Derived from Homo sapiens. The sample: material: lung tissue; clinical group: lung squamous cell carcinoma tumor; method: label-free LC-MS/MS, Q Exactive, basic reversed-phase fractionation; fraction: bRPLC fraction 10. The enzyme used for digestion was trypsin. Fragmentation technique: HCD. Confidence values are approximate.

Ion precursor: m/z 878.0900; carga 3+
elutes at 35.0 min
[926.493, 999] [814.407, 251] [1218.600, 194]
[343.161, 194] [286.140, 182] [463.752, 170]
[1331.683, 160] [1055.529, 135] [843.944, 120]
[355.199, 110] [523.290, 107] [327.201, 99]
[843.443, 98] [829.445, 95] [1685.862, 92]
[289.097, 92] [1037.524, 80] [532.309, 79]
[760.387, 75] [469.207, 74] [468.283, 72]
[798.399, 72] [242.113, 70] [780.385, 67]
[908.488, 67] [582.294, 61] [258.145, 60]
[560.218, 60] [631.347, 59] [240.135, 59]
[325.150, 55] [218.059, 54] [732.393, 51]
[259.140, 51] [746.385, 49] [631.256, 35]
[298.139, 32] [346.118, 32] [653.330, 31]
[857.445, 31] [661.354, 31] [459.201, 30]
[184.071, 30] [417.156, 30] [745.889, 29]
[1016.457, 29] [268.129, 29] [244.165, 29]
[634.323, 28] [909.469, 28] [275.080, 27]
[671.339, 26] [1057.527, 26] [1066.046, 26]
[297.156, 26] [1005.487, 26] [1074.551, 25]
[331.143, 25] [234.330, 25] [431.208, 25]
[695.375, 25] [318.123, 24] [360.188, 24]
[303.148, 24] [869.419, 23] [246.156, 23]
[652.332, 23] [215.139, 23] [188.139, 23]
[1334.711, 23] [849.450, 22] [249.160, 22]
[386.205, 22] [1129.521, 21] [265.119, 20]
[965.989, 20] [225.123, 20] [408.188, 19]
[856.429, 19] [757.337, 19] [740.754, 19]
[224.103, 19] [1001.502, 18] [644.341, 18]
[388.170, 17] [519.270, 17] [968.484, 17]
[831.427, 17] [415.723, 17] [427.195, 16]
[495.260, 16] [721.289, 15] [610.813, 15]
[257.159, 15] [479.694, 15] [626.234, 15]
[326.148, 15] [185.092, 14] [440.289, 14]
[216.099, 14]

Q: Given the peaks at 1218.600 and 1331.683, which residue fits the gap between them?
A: Gap 113.083: leucine or isoleucine (L/I), residue mass 113.084.

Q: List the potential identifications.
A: (carb)-ELGC(cam)GAASGTPSGILYEPPAEKEQK
Confidence in the match: almost certain

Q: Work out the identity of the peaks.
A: 926.493 is y8 | 1218.600 is y10 | 343.161 is b3 | 286.140 is b2 | 463.752 is y8 2+ | 1331.683 is y11 | 1055.529 is y9 | 843.944 is y15 2+ 13C | 355.199 is internal PSGI | 523.290 is internal PPAEK | 843.443 is y15 2+ | 829.445 is y7 | 1685.862 is y15 | 289.097 is internal C(cam)GA | 1037.524 is y9-H2O | 532.309 is y4 | 468.283 is internal PSGIL | 242.113 is internal PSG | 908.488 is y8-H2O | 258.145 is a2 | 560.218 is b5 | 631.347 is internal PSGILY | 325.150 is b3-H2O | 218.059 is internal GC(cam) | 732.393 is y6 | 631.256 is b6 | 298.139 is internal PAE | 346.118 is internal GC(cam)GA | 661.354 is y5 | 268.129 is b2-H2O | 909.469 is y8-NH3 | 275.080 is internal GC(cam)G | 331.143 is internal LGC(cam) | 652.332 is internal PPAEKE | 386.205 is y3-H2O | 965.989 is y18 2+ | 224.103 is internal PSG-H2O | 1001.502 is y19 2+ | 519.270 is y9-H2O 2+ | 257.159 is y2-H2O | 185.092 is internal PS | 216.099 is internal ASG

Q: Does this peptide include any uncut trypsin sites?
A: Missed after K22; count 1.

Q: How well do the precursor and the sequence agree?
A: -0.2 ppm, based on a calculated m/z of 878.0902.